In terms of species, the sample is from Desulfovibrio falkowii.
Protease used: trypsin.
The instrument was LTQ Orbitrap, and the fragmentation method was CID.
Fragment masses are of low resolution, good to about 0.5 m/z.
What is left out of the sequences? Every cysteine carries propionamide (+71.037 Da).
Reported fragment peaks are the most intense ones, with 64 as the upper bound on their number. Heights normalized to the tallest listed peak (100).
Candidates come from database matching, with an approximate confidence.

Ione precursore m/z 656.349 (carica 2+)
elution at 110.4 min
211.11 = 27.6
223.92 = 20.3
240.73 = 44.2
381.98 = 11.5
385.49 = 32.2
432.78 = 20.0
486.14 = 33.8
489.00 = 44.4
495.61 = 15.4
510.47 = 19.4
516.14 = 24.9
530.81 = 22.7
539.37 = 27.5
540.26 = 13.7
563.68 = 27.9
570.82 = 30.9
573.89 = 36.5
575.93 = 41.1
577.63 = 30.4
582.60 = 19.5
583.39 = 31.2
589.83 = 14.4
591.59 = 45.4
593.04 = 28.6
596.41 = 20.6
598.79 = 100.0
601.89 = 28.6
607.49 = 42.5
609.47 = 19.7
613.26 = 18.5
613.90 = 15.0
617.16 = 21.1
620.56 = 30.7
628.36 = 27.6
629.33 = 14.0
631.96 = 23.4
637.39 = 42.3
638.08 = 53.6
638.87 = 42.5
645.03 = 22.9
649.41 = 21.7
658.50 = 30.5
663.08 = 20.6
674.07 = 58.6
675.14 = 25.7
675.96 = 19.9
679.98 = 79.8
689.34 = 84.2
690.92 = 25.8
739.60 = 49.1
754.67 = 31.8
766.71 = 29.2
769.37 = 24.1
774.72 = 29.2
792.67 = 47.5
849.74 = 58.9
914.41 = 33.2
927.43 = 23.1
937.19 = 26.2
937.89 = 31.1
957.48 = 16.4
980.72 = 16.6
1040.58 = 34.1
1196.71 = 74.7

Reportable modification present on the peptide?
No modification to report.

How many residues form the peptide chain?
11 residues long.

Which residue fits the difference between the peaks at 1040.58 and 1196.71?
Observed 156.13, residue mass 156.10, matched to arginine (R).

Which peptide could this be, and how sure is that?
* YDALITSYLRP (confidence 90%)

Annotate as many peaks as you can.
{"385.49": "y3", "849.74": "y7", "927.43": "b8", "1040.58": "b9", "1196.71": "b10"}

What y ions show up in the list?
y3 and y7.